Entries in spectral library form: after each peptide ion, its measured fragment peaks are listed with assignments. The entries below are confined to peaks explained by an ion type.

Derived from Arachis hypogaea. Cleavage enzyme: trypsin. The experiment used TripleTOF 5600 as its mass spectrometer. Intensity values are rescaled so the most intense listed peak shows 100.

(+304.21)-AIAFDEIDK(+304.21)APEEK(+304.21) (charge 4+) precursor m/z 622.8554
199.11	12	internal PE-28
227.10	14	internal PE
245.08	13	internal DE
263.10	14	internal FD
305.21	33	intact tag
348.25	7	a1
376.25	100	b1
392.14	5	internal FDE
451.32	24	y1
461.34	14	a2
489.33	79	b2
504.34	5	internal K(+304.21)A
560.37	82	b3
562.35	6	y2-18
580.36	25	y2
619.37	7	internal DK(+304.21)A
707.45	14	b4
709.39	18	y3
769.45	5	y8(2+)
806.46	90	y4
822.47	44	b5
841.97	6	b10(2+)
877.50	7	y5
951.51	29	b6
1309.78	7	y6
1424.81	15	y7
Confidence in the match: 0.99

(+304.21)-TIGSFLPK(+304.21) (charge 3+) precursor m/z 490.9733
274.69	43	y2(2+)
406.27	8	b1
451.32	100	y1
501.34	8	b2-18
519.34	12	b2
548.37	98	y2
576.37	16	b3
645.39	50	b4-18
663.40	46	b4
792.46	13	b5-18
810.46	49	b5
923.54	7	b6
Confidence in the match: 0.99

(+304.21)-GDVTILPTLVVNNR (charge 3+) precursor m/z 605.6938
158.09	6	y1-17
171.11	15	internal PT-28
175.12	16	y1
181.10	18	internal PT-18
187.14	6	internal TI-28
199.11	15	internal PT
215.14	8	internal TI
272.14	9	y2-17
289.16	4	y2
305.21	8	intact tag
312.20	16	internal LPT
362.23	14	b1
386.18	9	y3-17
403.20	7	y3
477.26	100	b2
485.25	5	y4-17
502.27	23	y4
548.34	6	a3
576.33	37	b3
601.34	24	y5
649.39	6	a4
659.37	71	b4-18
677.38	57	b4
714.43	22	y6
762.47	7	a5
772.46	11	b5-18
790.46	27	b5
815.48	26	y7
894.51	10	y8-18
903.55	7	b6
912.53	96	y8
1025.61	5	y9
Confidence in the match: 0.99